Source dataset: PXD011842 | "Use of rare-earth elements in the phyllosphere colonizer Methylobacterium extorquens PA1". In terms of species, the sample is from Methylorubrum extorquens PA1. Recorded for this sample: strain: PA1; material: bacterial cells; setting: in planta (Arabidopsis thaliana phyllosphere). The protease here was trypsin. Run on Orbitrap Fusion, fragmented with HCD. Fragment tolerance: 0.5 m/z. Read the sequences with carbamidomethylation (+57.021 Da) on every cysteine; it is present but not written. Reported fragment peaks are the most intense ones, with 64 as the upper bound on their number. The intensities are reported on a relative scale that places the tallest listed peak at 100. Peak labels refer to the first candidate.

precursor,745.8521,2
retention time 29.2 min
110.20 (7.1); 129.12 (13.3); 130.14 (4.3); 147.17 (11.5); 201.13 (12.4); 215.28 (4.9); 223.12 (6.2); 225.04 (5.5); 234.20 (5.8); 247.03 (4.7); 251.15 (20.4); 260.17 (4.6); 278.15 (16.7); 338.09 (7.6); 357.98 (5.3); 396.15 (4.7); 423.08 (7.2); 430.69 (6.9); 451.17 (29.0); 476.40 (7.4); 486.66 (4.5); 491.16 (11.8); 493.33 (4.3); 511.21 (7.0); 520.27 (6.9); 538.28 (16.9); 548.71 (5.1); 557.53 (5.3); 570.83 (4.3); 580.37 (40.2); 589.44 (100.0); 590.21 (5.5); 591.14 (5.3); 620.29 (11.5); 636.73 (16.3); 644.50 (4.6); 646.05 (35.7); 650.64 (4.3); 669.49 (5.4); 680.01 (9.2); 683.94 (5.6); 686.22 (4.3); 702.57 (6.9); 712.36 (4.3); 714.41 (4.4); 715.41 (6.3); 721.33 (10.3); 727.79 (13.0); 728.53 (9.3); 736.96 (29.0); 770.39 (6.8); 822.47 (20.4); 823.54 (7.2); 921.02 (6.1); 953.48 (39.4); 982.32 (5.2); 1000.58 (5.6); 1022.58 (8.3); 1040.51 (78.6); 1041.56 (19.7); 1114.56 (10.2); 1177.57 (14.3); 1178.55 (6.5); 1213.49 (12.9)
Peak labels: 147.17 (y1), 278.15 (y2), 491.16 (y5), 620.29 (y6), 721.33 (y7), 822.47 (y8), 953.48 (y9), 1040.51 (y10), 1177.57 (y11), 589.44 (y11++), 646.05 (y12++), 201.13 (b2), 451.17 (b4), 538.28 (b5), 770.39 (b7), 1000.58 (b9), 1114.56 (b11), 1213.49 (b12), 129.12 (y1-H2O), 260.17 (y2-H2O), 1022.58 (y10-H2O), 580.37 (y11-H2O++), 520.27 (b5-H2O), 736.96 (parent-H2O++), 110.20 (imm H), 823.54 (y8 M+1), 1041.56 (y10 M+1), 1178.55 (y11 M+1)
Call: AEIHSMTTEGGVMK (high)
Theoretical neutral mass: 1489.6905 Da
Precursor error: -0.6 ppm
Matched intensity: 71%
Bonds covered: 11 of 13
Species: Methylorubrum extorquens
Measured neutral mass: 1489.690 Da
Residues the ladder does not order: A1-E2